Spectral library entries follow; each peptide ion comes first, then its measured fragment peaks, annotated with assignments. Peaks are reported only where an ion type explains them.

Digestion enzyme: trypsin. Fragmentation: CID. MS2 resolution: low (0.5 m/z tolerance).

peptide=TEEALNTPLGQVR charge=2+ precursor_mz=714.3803
274.2 = 6 [y2];
360.2 = 8 [b3];
402.3 = 6 [y3];
431.2 = 20 [b4];
459.3 = 15 [y4];
516.4 = 7 [a5];
544.3 = 21 [b5];
590.6 = 16 [y11-H2O 2+];
599.3 = 11 [y11 2+];
640.4 = 11 [b6-H2O];
658.4 = 19 [b6];
659.4 = 11 [b6 isotope];
669.4 = 100 [y6];
670.5 = 21 [y6 isotope];
705.5 = 73 [prec-H2O 2+];
741.4 = 16 [b7-H2O];
752.4 = 6 [y7-H2O];
759.4 = 22 [b7];
770.6 = 48 [y7];
771.5 = 10 [y7 isotope];
866.5 = 22 [y8-H2O];
884.6 = 60 [y8];
885.6 = 13 [y8 isotope];
969.6 = 7 [b9];
979.6 = 7 [y9-H2O];
980.6 = 8 [y9-NH3];
997.7 = 24 [y9];
1068.7 = 11 [y10];
1154.7 = 6 [b11];
1253.8 = 6 [b12]
Estimated confidence: 99%

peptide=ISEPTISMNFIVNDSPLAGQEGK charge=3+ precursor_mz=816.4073
400.4 = 16 [y8 2+];
518.4 = 31 [y5];
589.4 = 31 [y6];
608.0 = 16 [y12 2+];
617.3 = 25 [b11 2+];
623.4 = 28 [b6-H2O];
641.4 = 46 [b6];
738.3 = 38 [y14 2+];
781.7 = 19 [b14 2+];
825.1 = 23 [b15 2+];
860.8 = 21 [y16 2+];
886.5 = 52 [y9];
904.0 = 100 [y17 2+];
930.0 = 26 [b17 2+];
965.6 = 47 [b18 2+];
1001.6 = 29 [y10];
1002.6 = 15 [y10 isotope];
1058.1 = 15 [b20 2+];
1059.7 = 72 [y20 2+];
1115.7 = 53 [y11];
1116.9 = 19 [y11 isotope];
1120.6 = 28 [b10];
1122.8 = 22 [b21 2+];
1151.5 = 14 [b22 2+];
1214.8 = 23 [y12];
1233.7 = 25 [b11];
1332.8 = 15 [b12]
Estimated confidence: 99%

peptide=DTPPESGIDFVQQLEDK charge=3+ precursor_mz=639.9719
217.1 = 3 [b2];
262.1 = 4 [y2];
391.1 = 7 [y3];
504.0 = 11 [y8 2+];
561.5 = 10 [y9 2+];
579.8 = 7 [b11 2+];
614.3 = 7 [y5-H2O];
743.4 = 3 [y6-NH3];
760.4 = 25 [y6];
761.4 = 6 [y6 isotope];
764.3 = 8 [b14 2+];
797.4 = 8 [b8];
803.0 = 13 [y14 2+];
842.7 = 8 [y15-H2O 2+ or y15-NH3 2+];
851.6 = 100 [y15 2+];
859.4 = 6 [y7];
860.5 = 3 [y7 isotope];
912.4 = 4 [b9];
1006.6 = 3 [y8];
1059.4 = 7 [b10]
Estimated confidence: 99%

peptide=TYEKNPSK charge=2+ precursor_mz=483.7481
237.1 = 71 [a2];
265.1 = 20 [b2];
331.2 = 14 [y3];
394.2 = 8 [b3];
433.4 = 33 [y7 2+];
445.3 = 18 [y4];
446.3 = 3 [y4 isotope];
474.9 = 73 [prec-H2O 2+];
522.2 = 4 [b4];
555.3 = 4 [y5-H2O];
573.3 = 29 [y5];
574.3 = 5 [y5 isotope];
636.3 = 14 [b5];
637.3 = 3 [b5 isotope];
684.4 = 14 [y6-H2O];
702.4 = 100 [y6];
703.4 = 28 [y6 isotope];
802.4 = 5 [b7-H2O];
820.4 = 10 [b7]
Estimated confidence: 99%

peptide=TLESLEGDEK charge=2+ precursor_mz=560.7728
187.1 = 16 [a2];
215.0 = 12 [b2];
276.3 = 4 [y2];
344.3 = 4 [b3];
430.2 = 3 [y4-H2O];
448.3 = 11 [y4];
449.3 = 2 [y4 isotope];
526.2 = 5 [b5-H2O];
544.2 = 10 [b5];
551.5 = 100 [prec-H2O 2+];
577.3 = 17 [y5];
578.3 = 4 [y5 isotope];
655.3 = 3 [b6-H2O];
760.4 = 7 [y7-NH3];
777.3 = 18 [y7];
778.5 = 6 [y7 isotope];
827.4 = 5 [b8-H2O];
828.4 = 3 [b8-H2O isotope];
845.3 = 4 [b8];
888.4 = 4 [y8-H2O];
889.4 = 19 [y8-NH3];
890.4 = 9 [y8-NH3 isotope];
906.4 = 67 [y8];
907.4 = 27 [y8 isotope]
Estimated confidence: 99%

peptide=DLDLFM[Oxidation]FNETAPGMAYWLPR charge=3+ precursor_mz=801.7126
385.2 = 15 [y3];
545.8 = 84 [y9 2+];
571.4 = 25 [y4];
572.4 = 12 [y4 isotope];
581.6 = 14 [y10 2+];
696.5 = 13 [y12 2+];
734.4 = 48 [y5];
735.5 = 14 [y5 isotope];
835.8 = 27 [b15 2+];
900.5 = 13 [y15 2+];
936.4 = 14 [y7];
993.6 = 11 [y8];
1001.2 = 19 [b17-H2O 2+];
1010.1 = 20 [b17 2+];
1066.7 = 100 [b18 2+];
1088.0 = 10 [y18 2+];
1090.6 = 44 [y9];
1091.6 = 26 [y9 isotope];
1313.5 = 46 [b11];
1314.6 = 30 [b11 isotope]
Estimated confidence: 99%